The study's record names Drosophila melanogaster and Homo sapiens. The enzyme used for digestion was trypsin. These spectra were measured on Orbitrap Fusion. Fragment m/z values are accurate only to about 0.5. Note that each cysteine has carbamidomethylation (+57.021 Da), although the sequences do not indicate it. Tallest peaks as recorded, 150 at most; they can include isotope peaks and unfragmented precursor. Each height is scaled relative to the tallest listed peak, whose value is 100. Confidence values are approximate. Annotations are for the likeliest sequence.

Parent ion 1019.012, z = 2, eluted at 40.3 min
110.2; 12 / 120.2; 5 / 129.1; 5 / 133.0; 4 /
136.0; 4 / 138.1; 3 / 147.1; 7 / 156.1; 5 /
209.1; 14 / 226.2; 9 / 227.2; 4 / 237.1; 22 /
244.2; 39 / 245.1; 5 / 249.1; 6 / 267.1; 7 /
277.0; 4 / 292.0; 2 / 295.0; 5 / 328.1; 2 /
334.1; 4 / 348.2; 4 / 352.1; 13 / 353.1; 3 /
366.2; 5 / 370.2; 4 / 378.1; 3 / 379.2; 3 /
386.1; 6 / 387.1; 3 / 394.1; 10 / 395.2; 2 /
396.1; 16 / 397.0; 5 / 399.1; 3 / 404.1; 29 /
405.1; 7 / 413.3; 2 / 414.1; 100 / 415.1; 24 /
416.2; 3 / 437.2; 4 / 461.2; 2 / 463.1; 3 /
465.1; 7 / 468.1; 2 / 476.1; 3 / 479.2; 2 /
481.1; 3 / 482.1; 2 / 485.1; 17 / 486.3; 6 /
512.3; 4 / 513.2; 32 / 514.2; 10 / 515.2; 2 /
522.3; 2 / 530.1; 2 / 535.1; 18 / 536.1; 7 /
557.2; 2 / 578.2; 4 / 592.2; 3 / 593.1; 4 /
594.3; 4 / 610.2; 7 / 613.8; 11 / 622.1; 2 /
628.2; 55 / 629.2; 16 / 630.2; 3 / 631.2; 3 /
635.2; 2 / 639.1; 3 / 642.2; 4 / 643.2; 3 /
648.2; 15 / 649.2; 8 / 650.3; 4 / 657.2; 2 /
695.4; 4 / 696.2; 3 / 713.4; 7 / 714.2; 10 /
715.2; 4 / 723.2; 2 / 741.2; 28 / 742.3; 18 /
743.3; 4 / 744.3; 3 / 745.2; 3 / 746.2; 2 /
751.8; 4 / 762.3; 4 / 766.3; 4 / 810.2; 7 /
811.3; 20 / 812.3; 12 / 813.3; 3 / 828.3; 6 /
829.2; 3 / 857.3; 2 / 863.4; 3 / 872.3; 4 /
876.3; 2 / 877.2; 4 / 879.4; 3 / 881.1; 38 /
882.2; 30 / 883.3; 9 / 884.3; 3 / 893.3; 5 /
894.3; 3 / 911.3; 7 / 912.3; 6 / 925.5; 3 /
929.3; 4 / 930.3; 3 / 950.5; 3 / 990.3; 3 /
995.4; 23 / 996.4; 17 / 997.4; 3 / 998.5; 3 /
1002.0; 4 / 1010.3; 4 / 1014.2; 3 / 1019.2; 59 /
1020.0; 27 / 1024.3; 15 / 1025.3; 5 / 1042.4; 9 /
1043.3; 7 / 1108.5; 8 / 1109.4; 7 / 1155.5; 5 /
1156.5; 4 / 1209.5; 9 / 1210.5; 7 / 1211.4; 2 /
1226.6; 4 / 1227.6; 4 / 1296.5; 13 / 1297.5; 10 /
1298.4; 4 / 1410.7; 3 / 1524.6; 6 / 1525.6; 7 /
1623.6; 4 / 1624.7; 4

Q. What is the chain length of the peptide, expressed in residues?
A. 17 residues.

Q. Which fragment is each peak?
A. y1 +K (147.1); y2 +P (244.2); y3 +C (404.1); y4 +M (535.1); y5 +L (648.2); y6 +Y (811.3); y8 +IA (995.4); y9 +I (1108.5); y10 +T (1209.5); y11 +S (1296.5); y13 +DI (1524.6); y15++ +HV (881.1); b2 +FE (277.0); b3 +H (414.1); b4 +V (513.2); b5 +D (628.2); b6 +I (741.2); b7 +S (828.3); b8 +T (929.3); b9 +I (1042.4); b10 +I (1155.5); b11 +A (1226.6); b11++ (613.8); y2-H2O (226.2); b3-H2O (396.1); b5-H2O (610.2); b6-H2O (723.2); b7-H2O (810.2); b8-H2O (911.3); b9-H2O (1024.3); a2 (249.1); a4 (485.1); a6 (713.4); Imm-Y (136.0); b3-H2O iso1 (397.0); y3 iso1 (405.1); b3 iso1 (415.1); b4 iso1 (514.2); y4 iso1 (536.1); b5 iso1 (629.2); y5 iso1 (649.2); b6 iso1 (742.3); y6 iso1 (812.3); b7 iso1 (829.2); y8 iso1 (996.4); b9-H2O iso1 (1025.3); b9 iso1 (1043.3); y9 iso1 (1109.4); b10 iso1 (1156.5); y10 iso1 (1210.5); b11 iso1 (1227.6); y11 iso1 (1297.5); y13 iso1 (1525.6)

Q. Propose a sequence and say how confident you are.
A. FEHVDISTIIAYLMCPK
Confidence in the match: confident, 99%
Other possibilities: none in contention

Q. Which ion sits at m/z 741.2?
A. m/z 741.2 is labelled b6, which refers to the first 6 residues (FEHVDI), charge 1+.

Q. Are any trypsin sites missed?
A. Count: 0.

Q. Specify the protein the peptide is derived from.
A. FACT complex subunit spt16 (dre4, Q8IRG6, Drosophila melanogaster), residues 160 to 176.

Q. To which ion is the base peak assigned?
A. The identity of the m/z 414.1 peak is b3: the first 3 residues (FEH), charge 1+.